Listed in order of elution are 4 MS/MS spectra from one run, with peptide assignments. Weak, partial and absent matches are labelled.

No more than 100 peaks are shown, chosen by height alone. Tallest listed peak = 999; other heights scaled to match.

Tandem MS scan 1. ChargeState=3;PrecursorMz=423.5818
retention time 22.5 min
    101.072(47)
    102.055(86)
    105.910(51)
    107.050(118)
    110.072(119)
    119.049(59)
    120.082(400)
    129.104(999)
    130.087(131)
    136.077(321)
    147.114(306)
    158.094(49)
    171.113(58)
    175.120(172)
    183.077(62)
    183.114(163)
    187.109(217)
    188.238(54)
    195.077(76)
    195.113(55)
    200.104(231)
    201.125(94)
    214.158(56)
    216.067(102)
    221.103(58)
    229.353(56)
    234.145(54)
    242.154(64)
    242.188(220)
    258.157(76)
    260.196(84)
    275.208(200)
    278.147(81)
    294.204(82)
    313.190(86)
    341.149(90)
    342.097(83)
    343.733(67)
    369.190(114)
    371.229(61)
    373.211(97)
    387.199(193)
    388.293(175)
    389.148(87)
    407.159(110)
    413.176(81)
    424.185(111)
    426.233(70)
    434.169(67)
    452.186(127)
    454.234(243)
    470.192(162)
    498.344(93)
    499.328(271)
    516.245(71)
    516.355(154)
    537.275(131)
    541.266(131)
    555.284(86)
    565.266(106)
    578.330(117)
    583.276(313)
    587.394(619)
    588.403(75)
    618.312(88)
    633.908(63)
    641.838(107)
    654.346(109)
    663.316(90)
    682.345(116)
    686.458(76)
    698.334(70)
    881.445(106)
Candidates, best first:
- LKD[Dehydrated]DEVAQLKK: 45%
- LKDD[Dehydrated]EVAQLKK: 40%
The peaks do not settle the modification site.
Peak annotations (first sequence): 147.114 (y1), 275.208 (y2), 388.293 (y3), 516.355 (y4), 587.394 (y5), 294.204 (y5 2+), 686.458 (y6), 343.733 (y6 2+), 578.330 (y10 2+), 242.188 (b2), 454.234 (b4), 583.276 (b5), 682.345 (b6), 881.445 (b8), 129.104 (y1-H2O), 130.087 (y1-NH3), 498.344 (y4-H2O), 499.328 (y4-NH3), 565.266 (b5-H2O), 555.284 (a5), 654.346 (a6), 313.190 (internal AQL), 341.149 (internal KD[Dehydrated]D), 342.097 (internal D[Dehydrated]DE), 470.192 (internal KD[Dehydrated]DE), 101.072 (imm. Q), 102.055 (imm. E), 588.403 (y5 M+1)

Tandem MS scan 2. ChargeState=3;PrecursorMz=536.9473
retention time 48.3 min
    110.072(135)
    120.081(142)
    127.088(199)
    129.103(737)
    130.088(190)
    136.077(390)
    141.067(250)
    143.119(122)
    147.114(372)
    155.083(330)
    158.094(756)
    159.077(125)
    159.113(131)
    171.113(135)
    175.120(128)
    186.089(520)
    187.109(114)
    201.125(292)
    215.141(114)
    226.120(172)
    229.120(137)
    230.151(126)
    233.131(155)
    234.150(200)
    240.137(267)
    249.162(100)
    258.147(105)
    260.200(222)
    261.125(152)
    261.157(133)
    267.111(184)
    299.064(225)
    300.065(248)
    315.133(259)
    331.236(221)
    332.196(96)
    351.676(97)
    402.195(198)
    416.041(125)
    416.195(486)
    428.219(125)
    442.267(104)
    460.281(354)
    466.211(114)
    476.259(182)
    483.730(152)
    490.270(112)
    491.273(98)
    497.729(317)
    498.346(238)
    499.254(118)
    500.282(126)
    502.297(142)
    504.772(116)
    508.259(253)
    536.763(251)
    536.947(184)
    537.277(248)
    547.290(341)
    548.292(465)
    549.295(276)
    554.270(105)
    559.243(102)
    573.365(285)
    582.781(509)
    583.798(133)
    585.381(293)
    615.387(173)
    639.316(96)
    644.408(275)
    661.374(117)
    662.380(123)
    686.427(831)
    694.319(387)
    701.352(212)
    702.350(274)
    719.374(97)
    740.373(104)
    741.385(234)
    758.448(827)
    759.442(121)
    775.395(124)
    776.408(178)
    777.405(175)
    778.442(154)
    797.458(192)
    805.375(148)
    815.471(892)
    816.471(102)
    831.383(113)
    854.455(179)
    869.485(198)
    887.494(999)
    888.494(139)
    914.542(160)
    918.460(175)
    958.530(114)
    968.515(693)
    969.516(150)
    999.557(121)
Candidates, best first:
- HQ[Deamidated]AQIDHYLGLANK: 95%
Backbone bonds with an ion: 10 of 13
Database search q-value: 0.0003
Stretches of unproven order: H1-Q2, A3-Q4, I5-D6
Peak annotations: 147.114 (y1), 261.157 (y2), 332.196 (y3), 502.297 (y5), 615.387 (y6), 778.442 (y7), 267.111 (b2), 466.211 (b4), 694.319 (b6), 831.383 (b7), 416.195 (b7 2+), 497.729 (b8 2+), 554.270 (b9 2+), 582.781 (b10 2+), 639.316 (b11 2+), 129.103 (y1-H2O), 130.088 (y1-NH3), 536.947 (precursor 3+), 110.072 (imm. H), 136.077 (imm. Y), 537.277 (precursor 3+ M+1)

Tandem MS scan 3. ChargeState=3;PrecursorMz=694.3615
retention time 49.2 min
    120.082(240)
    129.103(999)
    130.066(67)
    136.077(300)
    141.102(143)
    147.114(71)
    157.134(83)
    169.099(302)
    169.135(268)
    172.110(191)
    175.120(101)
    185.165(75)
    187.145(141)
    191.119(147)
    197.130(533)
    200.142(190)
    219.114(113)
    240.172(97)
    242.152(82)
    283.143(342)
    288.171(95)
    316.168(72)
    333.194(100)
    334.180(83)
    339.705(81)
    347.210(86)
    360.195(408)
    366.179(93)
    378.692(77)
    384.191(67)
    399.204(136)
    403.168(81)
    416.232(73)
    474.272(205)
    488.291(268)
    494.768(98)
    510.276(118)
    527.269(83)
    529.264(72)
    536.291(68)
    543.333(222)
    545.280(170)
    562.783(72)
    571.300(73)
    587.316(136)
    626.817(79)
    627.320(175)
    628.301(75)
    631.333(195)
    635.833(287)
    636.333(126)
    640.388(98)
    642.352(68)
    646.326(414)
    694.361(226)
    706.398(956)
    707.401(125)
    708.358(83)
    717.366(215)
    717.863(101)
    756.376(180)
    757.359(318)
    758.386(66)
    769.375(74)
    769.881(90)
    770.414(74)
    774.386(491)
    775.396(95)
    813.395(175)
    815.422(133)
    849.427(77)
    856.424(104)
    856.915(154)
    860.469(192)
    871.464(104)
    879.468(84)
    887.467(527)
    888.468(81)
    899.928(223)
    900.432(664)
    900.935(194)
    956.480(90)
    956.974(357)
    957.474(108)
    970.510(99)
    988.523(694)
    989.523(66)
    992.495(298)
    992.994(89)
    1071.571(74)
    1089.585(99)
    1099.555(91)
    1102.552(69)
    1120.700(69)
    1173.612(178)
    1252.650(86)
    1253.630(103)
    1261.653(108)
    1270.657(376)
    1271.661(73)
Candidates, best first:
- FAKPVYPGQTLQTEM[Carbamidomethyl]WK: 65%
- FAKPVYPGQTLQTE[Carbamidomethyl]MWK: 5%
The peaks do not settle the modification site.
Peak annotations (first sequence): 147.114 (y1), 333.194 (y2), 992.495 (y7), 769.881 (y12 2+), 219.114 (b2), 347.210 (b3), 543.333 (b5), 706.398 (b6), 860.469 (b8), 988.523 (b9), 494.768 (b9 2+), 1089.585 (b10), 129.103 (y1-H2O), 316.168 (y2-NH3), 970.510 (b9-H2O), 1071.571 (b10-H2O), 536.291 (b10-H2O 2+), 191.119 (a2), 694.361 (precursor 3+), 283.143 (internal PGQ), 360.195 (internal PVY), 384.191 (internal PGQT), 488.291 (internal KPVY), 120.082 (imm. F), 136.077 (imm. Y), 707.401 (b6 M+1), 989.523 (b9 M+1)

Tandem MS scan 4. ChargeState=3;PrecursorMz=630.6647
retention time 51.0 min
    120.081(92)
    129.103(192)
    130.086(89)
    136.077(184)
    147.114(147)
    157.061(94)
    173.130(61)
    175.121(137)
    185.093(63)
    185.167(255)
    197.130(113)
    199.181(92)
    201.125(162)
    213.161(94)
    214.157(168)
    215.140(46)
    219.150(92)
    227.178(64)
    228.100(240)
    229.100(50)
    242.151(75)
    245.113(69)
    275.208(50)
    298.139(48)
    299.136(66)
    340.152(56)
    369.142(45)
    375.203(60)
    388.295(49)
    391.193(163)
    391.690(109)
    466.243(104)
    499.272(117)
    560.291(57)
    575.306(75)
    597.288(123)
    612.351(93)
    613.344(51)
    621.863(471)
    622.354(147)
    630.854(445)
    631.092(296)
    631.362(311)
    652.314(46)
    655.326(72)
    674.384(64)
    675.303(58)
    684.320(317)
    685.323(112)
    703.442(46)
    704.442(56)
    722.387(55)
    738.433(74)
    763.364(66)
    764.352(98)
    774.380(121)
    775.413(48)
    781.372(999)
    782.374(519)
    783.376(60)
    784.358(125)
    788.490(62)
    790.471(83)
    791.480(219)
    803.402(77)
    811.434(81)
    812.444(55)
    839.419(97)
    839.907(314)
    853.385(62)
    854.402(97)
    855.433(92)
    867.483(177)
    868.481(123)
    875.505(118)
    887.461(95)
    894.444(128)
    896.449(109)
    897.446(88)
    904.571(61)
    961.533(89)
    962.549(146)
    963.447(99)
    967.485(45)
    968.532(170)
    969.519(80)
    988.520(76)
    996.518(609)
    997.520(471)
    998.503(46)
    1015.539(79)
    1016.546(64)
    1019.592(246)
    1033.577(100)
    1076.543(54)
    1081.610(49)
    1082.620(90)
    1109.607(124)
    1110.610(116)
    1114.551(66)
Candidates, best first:
- VLSRPNAQ[Deamidated]ELPSMYQR: 90%
- VLSRPN[Deamidated]AQELPSMYQR: 5%
The peaks do not settle the modification site.
Backbone bonds with an ion: 9 of 15
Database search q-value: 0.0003
Stretches of unproven order: V1-L2, S3-A7, Y14-Q15
Peak annotations (first sequence): 175.121 (y1), 466.243 (y3), 597.288 (y4), 684.320 (y5), 781.372 (y6), 391.193 (y6 2+), 894.444 (y7), 839.419 (y14 2+), 213.161 (b2), 738.433 (b7), 867.483 (b8), 996.518 (b9), 1109.607 (b10), 763.364 (y6-H2O), 764.352 (y6-NH3), 185.167 (a2), 968.532 (a9), 1081.610 (a10), 136.077 (imm. Y), 685.323 (y5 M+1), 782.374 (y6 M+1), 783.376 (y6 M+2), 868.481 (b8 M+1), 997.520 (b9 M+1), 1110.610 (b10 M+1)

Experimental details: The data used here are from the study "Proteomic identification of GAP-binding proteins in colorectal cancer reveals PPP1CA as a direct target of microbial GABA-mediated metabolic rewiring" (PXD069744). The sample derives from Homo sapiens. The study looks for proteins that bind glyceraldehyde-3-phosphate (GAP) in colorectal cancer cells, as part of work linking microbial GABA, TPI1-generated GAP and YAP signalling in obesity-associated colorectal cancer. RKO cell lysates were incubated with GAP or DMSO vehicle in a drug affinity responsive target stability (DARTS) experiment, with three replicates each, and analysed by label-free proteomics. The sample: strain: RKO; material: cell lysate; health: colorectal cancer; treatment: vehicle (DMSO). The peptides result from digestion with trypsin. Mass spectrometer: Orbitrap Fusion Lumos. Fragmentation method: HCD.